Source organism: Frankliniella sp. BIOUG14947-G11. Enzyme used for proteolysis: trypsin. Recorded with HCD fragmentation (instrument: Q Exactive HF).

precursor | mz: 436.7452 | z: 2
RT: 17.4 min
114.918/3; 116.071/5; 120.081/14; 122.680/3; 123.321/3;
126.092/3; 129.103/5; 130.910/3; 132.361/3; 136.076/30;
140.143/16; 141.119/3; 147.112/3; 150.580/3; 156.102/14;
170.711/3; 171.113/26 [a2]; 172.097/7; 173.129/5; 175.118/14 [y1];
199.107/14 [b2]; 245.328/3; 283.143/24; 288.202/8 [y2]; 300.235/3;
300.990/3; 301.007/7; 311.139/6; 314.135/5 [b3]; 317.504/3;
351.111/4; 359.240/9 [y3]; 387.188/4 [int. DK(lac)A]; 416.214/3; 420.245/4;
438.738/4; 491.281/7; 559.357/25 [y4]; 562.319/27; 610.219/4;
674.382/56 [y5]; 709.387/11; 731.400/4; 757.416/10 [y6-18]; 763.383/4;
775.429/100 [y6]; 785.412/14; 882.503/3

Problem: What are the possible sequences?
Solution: PTDK(lac)ALR, probability 0.90

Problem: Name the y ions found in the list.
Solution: y1, y2, y3, y4, y5 and y6.

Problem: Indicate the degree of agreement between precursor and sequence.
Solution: Referenced to the computed m/z of 436.7454, the error is -0.6 ppm.